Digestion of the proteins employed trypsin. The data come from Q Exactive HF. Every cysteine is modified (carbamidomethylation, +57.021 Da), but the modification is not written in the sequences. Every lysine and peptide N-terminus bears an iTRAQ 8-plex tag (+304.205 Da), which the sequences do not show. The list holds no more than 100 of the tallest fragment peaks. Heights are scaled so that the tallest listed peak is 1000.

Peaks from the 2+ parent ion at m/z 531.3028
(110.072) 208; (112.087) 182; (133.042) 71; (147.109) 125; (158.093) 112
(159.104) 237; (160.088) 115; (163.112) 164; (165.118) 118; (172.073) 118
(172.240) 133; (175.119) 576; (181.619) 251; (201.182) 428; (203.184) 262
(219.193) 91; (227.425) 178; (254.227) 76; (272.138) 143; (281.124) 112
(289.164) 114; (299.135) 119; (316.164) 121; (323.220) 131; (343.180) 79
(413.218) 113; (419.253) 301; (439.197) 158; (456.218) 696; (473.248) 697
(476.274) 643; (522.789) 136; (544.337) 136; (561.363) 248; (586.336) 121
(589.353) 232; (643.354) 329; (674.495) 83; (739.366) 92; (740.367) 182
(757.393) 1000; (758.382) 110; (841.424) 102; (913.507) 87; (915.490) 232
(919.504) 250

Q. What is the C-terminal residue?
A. It is arginine (R).

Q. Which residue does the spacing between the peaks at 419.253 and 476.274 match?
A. Subtraction gives 57.021, which matches the residue mass of glycine (G) (57.021).

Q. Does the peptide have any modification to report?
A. No, none to report.

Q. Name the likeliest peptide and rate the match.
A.
#1 NGIPSNR	very likely, 90%

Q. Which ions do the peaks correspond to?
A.
y4	473.25
y4-NH3	456.22
b2	476.27
y1	175.12
y6	643.35
b1	419.25
a3	561.36
b3	589.35
R-NH3 immonium	112.09
y2-NH3	272.14
prec-NH3++	522.79
y5	586.34
internal-PSN	299.14
y2	289.16
y1-NH3	158.09
internal-PSN-H2O	281.12